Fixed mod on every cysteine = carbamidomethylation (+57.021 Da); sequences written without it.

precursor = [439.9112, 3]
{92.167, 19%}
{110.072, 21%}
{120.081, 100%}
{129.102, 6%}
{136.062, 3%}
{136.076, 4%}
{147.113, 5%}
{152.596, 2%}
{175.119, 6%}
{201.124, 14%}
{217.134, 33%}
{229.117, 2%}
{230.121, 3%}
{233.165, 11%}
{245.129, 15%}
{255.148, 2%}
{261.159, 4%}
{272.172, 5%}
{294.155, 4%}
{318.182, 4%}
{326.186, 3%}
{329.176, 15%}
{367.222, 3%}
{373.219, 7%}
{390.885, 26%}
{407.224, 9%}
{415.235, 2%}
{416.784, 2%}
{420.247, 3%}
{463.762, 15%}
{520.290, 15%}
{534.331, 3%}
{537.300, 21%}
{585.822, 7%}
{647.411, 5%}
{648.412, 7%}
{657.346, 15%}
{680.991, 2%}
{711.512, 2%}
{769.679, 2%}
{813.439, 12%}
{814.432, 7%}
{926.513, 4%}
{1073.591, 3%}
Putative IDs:
1. FPFLGVHFTPR: confident, 99%
Chemical formula: C66H92N16O13
Monoisotopic mass: 1316.7030 Da
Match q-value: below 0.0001
Protein match: L-2-hydroxyglutarate dehydrogenase, mitochondrial (L2hgdh, Q91YP0)
Location: 309-319
Neutral mass: 1316.712 Da
Interpreted peaks: y1 +R (175.119); y2 +P (272.172); y3 +T (373.219); y4 +F (520.290); y5 +H (657.346); y5(2+) (329.176); y7 +GV (813.439); y7(2+) (407.224); y8 +L (926.513); y8(2+) (463.762); y9 +F (1073.591); y9(2+) (537.300); y10(2+) +P (585.822); y10(3+) (390.885); b2 +FP (245.129); y2-NH3 (255.148); a2 (217.134); int FL-CO (233.165); int FL (261.159); int GVH (294.155); int FLG (318.182); int PFLG (415.235); immonium H (110.072); immonium F (120.081)

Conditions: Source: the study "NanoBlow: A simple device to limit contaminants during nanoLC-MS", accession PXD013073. Sample from Mus musculus. Recorded for this sample: material: brain tryptic digest; dose: 100 ng peptide injected. enzyme=trypsin. Acquisition details: instrument Q Exactive, fragmentation HCD.